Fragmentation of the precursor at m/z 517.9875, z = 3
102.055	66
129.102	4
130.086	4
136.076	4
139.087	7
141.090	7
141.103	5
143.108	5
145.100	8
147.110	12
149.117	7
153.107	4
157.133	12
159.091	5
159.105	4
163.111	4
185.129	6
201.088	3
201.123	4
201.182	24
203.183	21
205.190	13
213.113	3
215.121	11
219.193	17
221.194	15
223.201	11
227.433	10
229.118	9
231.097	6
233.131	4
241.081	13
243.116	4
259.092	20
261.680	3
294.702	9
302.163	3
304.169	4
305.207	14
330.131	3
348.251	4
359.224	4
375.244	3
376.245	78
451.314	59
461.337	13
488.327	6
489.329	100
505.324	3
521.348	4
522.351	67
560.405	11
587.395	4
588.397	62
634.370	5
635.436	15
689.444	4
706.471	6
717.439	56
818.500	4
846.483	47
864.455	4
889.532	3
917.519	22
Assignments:
- y1, 451.314
- y2, 522.351
- y2 2+, 261.680
- y3, 635.436
- y4, 706.471
- b1, 376.245
- b2, 489.329
- b3, 588.397
- b4, 717.439
- b5, 846.483
- b6, 917.519
- y2-NH3, 505.324
- y4-NH3, 689.444
- a1, 348.251
- a2, 461.337
- a3, 560.405
- internal AL-CO, 157.133
- internal AL, 185.129
- internal VE-CO, 201.123
- internal VE, 229.118
- internal EE-CO, 231.097
- internal EE-H2O, 241.081
- internal EE, 259.092
- immonium E, 102.055
Best hit: [+304.2054]-ALVEEALAK[+304.2054]
Confidence in the match: very strong
Calculated mass: 1550.9493 Da; Explained intensity: 71%; Cleavages seen: 8 of 8; Precursor neutral mass: 1550.941 Da

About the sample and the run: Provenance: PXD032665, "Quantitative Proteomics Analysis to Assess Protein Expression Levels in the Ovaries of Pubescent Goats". Derived from Capra hircus. Experimental condition: strain: Anhui white goat; material: ovary; itraq mix: prepubertal and pubertal ovaries. Peptides were produced with trypsin as the protease. Source instrument: Q Exactive HF.